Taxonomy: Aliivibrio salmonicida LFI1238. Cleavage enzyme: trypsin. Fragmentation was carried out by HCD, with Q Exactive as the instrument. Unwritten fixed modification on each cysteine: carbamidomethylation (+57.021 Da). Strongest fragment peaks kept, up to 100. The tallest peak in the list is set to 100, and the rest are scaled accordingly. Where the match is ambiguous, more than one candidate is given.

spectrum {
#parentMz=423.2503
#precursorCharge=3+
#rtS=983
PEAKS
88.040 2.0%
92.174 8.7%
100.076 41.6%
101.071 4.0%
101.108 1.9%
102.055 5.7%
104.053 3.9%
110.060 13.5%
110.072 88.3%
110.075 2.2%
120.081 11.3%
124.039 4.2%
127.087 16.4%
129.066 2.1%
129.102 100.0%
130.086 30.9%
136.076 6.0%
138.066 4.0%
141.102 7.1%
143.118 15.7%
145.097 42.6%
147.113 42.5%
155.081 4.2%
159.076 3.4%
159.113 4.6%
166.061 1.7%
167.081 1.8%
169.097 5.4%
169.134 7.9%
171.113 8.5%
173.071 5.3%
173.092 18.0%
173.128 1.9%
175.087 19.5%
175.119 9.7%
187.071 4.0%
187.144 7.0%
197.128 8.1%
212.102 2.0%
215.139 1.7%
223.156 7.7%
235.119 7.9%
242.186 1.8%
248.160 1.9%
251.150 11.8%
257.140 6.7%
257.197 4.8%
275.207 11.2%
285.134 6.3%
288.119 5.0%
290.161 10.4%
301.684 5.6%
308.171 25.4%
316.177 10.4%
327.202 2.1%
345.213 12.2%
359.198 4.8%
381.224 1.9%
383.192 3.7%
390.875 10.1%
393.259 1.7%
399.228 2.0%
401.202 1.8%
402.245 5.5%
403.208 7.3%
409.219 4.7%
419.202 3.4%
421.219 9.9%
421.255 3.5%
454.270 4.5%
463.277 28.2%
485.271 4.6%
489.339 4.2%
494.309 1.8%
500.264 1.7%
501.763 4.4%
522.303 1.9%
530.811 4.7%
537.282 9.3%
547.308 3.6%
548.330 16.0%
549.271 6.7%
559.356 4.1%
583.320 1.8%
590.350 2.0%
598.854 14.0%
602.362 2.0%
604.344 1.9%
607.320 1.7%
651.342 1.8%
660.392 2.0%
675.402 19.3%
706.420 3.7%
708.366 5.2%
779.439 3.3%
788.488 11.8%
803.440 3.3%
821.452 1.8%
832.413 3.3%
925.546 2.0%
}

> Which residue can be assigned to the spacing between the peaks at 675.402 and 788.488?
The residue matching the gap of 113.086 is leucine or isoleucine (L/I), residue mass 113.084.

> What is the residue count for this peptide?
12 residues in total.

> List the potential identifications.
ATGLHLGETLKK (99%)

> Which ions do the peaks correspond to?
129.102 = y1-H2O, 110.072 = Imm-H, 145.097 = a2, 147.113 = y1, 130.086 = y1-NH3, 463.277 = y8++, 308.171 = int(GLH), 675.402 = y6, 173.092 = b2, 548.330 = y10++, 598.854 = y11++, 788.488 = y7, 275.207 = y2, 102.055 = Imm-E, 288.119 = int(GET), 257.197 = y2-H2O, 409.219 = int(TGLH), 454.270 = y8-H2O++, 489.339 = y4, 155.081 = b2-H2O, 421.255 = int(GLHL), 212.102 = b3-H2O, 925.546 = y8, 101.108 = Imm-K, 401.202 = int(LGET)

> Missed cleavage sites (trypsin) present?
Missed after K11; count 1.

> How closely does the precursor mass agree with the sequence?
A theoretical m/z of 423.2505 puts the error at -0.4 ppm.

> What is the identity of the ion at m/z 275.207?
m/z 275.207 is due to y2, that is, the last 2 residues (KK), charge 1+.

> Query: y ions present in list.
y1, y2, y4, y6, y7, y8, y10 and y11.